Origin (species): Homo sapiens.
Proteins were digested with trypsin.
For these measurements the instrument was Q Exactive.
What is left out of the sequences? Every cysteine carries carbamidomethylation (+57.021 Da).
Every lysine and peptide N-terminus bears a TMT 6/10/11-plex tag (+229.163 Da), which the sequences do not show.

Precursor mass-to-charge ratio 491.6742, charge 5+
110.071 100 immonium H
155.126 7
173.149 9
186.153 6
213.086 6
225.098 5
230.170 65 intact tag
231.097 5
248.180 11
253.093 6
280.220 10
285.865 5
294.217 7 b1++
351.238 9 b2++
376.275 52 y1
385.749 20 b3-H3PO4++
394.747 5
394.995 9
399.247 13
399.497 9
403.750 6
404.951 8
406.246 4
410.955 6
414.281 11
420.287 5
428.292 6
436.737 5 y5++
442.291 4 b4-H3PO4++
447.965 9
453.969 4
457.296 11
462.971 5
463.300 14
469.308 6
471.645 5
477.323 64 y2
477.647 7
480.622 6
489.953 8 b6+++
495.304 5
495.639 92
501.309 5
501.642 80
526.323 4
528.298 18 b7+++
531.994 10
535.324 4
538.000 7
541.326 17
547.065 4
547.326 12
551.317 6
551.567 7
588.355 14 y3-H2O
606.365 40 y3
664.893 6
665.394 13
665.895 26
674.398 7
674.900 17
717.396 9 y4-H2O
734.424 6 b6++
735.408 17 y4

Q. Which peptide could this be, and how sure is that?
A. KNS[Phospho]LKEDHEETK
Match confidence: very high
Competing matches: none

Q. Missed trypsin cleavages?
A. Missed after K1 and K5; count 2.